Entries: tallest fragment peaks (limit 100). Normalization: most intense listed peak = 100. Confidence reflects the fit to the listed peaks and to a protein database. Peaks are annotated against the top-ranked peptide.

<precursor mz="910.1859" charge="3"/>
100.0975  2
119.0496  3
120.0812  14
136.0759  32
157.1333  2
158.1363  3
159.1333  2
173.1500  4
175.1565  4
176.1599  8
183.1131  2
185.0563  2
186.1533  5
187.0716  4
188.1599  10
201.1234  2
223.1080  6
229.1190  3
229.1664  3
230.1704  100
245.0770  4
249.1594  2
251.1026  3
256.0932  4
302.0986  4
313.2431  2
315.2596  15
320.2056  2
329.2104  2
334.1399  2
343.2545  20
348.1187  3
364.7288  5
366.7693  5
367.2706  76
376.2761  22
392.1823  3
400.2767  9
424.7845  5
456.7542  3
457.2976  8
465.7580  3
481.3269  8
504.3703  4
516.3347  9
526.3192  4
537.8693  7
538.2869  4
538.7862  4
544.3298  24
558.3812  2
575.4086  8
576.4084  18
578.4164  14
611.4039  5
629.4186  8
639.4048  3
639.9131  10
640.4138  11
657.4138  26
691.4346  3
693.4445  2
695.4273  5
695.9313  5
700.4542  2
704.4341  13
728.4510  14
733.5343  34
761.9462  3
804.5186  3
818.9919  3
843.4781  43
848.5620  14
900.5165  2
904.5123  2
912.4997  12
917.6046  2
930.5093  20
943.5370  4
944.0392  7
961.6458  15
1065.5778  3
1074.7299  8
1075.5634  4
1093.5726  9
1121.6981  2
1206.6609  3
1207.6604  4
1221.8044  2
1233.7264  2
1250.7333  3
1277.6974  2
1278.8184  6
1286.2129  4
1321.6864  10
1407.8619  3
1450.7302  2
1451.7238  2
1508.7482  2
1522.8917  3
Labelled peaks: 376.2761: y1 +K(+229.16), 733.5343: y2 +K(+229.16), 367.2706: y2++, 848.5620: y3 +D, 424.7845: y3++, 961.6458: y4 +L, 481.3269: y4++, 1074.7299: y5 +L, 537.8693: y5++, 1221.8044: y6 +F, 611.4039: y6++, 1278.8184: y7 +G, 639.9131: y7++, 1407.8619: y8 +E, 704.4341: y8++, 1522.8917: y9 +D, 761.9462: y9++, 943.5370: y12++ +SYL, 343.2545: b1 +(+229.16)-L, 400.2767: b2 +G, 457.2976: b3 +G, 544.3298: b4 +S, 657.4138: b5 +L, 728.4510: b6 +A, 843.4781: b7 +D, 930.5093: b8 +S, 1093.5726: b9 +Y, 1206.6609: b10 +L, 1321.6864: b11 +D, 1450.7302: b12 +E, 695.4273: y8-H2O++, 526.3192: b4-H2O, 639.4048: b5-H2O, 912.4997: b8-H2O, 1075.5634: b9-H2O, 315.2596: a1, 516.3347: a4, 629.4186: a5, 700.4542: a6, 1065.5778: a9, 904.5123: parent-NH3+++, 183.1131: SL-H2O internal, 187.0716: AD internal, 201.1234: SL internal, 223.1080: SY-CO internal, 229.1190: LD internal, 245.0770: DE internal, 251.1026: SY internal, 302.0986: DEG internal, 334.1399: EGF internal, 392.1823: YLD internal, 120.0812: imm F, 136.0759: imm Y, 230.1704: intact tag, 640.4138: y7++ isotope, 695.9313: y8-H2O++ isotope, 944.0392: y12++ isotope, 1207.6604: b10 isotope, 1451.7238: b12 isotope
Peptide: (+229.16)-LGGSLADSYLDEGFLLDK(+229.16)K(+229.16)
Posterior probability: 99%
Monoisotopic mass: 2727.5303 Da; Precursor error: +2.0 ppm; Intensity explained: 81%; Bonds covered: 18 of 18; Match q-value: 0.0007; Source protein: T-complex protein 1 subunit beta (Cct2, P80314); Measured neutral mass: 2727.536 Da

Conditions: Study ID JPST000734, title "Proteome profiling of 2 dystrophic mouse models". The sample was prepared from Mus musculus. Sample conditions: strain: C57BL/6 background; material: tibialis anterior muscle; health: mixed: healthy and Duchenne muscular dystrophy models; time: 16 weeks of age; multiplexed genotypes: wild type, mdx, mdx52 (3 mice each); fraction: IEF fraction 35. Proteolysis: trypsin. The fragmentation method was HCD, and the measurements were made on Q Exactive.